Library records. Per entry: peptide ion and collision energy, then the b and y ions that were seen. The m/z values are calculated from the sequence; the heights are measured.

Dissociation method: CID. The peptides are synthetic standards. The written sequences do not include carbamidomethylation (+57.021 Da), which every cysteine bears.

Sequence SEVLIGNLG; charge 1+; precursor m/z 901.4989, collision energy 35
[316.150,4] "b3",
[429.234,7] "b4",
[473.272,10] "y5",
[542.318,17] "b5",
[586.356,8] "y6",
[599.340,4] "b6",
[685.424,5] "y7",
[713.383,16] "b7",
[826.467,100] "b8"

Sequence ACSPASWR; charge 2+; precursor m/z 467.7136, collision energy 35
[175.119,2] "y1",
[232.075,37] "b2",
[308.664,2] "y5^2",
[319.107,23] "b3",
[352.180,5] "y6^2",
[361.198,3] "y2",
[432.195,7] "y7^2",
[448.230,4] "y3",
[487.197,2] "b5",
[519.267,2] "y4",
[574.229,1] "b6",
[616.320,56] "y5",
[703.352,100] "y6",
[760.308,2] "b7"

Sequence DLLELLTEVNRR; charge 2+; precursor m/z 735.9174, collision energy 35
[229.118,4] "b2",
[342.202,4] "b3",
[444.257,2] "y7^2",
[471.245,8] "b4",
[500.799,18] "y8^2",
[544.331,8] "y4",
[565.320,3] "y9^2",
[584.329,6] "b5",
[621.862,6] "y10^2",
[673.374,1] "y5",
[678.404,100] "y11^2",
[697.413,4] "b6",
[774.422,3] "y6",
[798.461,1] "b7",
[887.506,2] "y7",
[1296.716,5] "b11"

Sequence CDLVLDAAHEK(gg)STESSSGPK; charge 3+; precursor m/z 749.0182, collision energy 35
[276.065,13] "b2",
[388.219,3] "y4",
[389.149,43] "b3",
[475.251,1] "y5",
[488.217,16] "b4",
[561.275,3] "y10^2",
[562.283,6] "y6",
[601.301,6] "b5",
[625.797,3] "y11^2",
[683.825,6] "b11^2",
[691.326,7] "y7",
[694.326,10] "y12^2",
[716.328,6] "b6",
[727.341,8] "b12^2",
[729.845,11] "y13^2",
[765.363,10] "y14^2",
[787.365,2] "b7",
[792.373,5] "y8",
[822.877,37] "y15^2",
[842.386,2] "b14^2",
[858.403,2] "b8",
[879.405,100] "y9",
[885.902,1] "b15^2",
[928.953,47] "y17^2",
[929.418,60] "b16^2",
[972.934,1] "b17^2",
[985.495,18] "y18^2",
[995.461,2] "b9",
[1043.008,3] "y19^2",
[1049.971,2] "b19^2",
[1121.543,2] "y10",
[1124.504,1] "b10",
[1250.586,2] "y11"

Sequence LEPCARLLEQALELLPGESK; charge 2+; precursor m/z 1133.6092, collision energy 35
[420.209,2] "y4",
[500.217,3] "b4",
[517.262,71] "y5",
[630.346,18] "y6",
[641.335,11] "b11^2",
[697.877,8] "b12^2",
[727.356,3] "b6",
[743.430,12] "y7",
[762.398,10] "b13^2",
[818.940,4] "b14^2",
[840.440,7] "b7",
[872.472,10] "y8",
[875.482,2] "b15^2",
[884.004,1] "y16^2",
[953.524,8] "b8",
[985.556,6] "y9",
[1012.546,100] "y18^2",
[1056.594,6] "y10",
[1077.067,2] "y19^2",
[1082.566,15] "b9",
[1184.652,8] "y11",
[1210.625,6] "b10",
[1281.662,10] "b11",
[1313.695,4] "y12",
[1394.746,18] "b12",
[1426.779,2] "y13",
[1523.789,19] "b13",
[1539.863,2] "y14",
[1636.873,26] "b14",
[1749.957,97] "b15"

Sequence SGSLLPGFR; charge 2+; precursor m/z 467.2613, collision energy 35
[175.119,1] "y1",
[232.093,3] "b3",
[345.177,5] "b4",
[379.209,2] "y3",
[395.235,4] "y7^2",
[423.745,5] "y8^2",
[458.261,100] "b5",
[476.262,65] "y4",
[589.346,15] "y5",
[702.430,4] "y6",
[789.462,1] "y7"